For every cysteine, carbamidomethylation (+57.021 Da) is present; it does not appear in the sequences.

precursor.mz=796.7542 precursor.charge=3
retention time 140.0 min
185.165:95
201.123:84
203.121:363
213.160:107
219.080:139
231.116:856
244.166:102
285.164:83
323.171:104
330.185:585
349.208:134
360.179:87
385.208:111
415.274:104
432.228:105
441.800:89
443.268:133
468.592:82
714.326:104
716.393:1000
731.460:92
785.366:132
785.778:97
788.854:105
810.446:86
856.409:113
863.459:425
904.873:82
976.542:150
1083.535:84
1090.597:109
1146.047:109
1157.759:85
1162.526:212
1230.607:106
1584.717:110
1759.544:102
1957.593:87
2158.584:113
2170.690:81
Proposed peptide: VMVIPSLSEAEAANLFPNGVTTK
Chance of being right: 90%
Other candidates: none found
Modified residues: none; Chemical formula: C106H174N26O34S; Calculated monoisotopic mass: 2387.2406 Da; Mass error: +0.1 ppm; Protein's organism: Sparus aurata; Precursor neutral mass: 2387.241 Da; Order not fixed by the main ion series: V1-M2, P5-A13, P17-V20, T21-K23
Ion assignments: y3+ 349.208, y7+ 716.393, y8+ 863.459, y9+ 976.542, y10+ 1090.597, b2+ 231.116, b3+ 330.185, b4+ 443.268, a2+ 203.121, a4+ 415.274, int. VI-CO 185.165, int. SL 201.123, int. VI 213.160, int. PSLS 385.208

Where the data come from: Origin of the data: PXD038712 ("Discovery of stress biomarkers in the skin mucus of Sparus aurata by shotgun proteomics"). The sample was obtained from Sparus aurata. Experimental condition: material: skin mucus; treatment: hypoxia. Enzyme used for proteolysis: trypsin. Spectra were acquired on Q Exactive.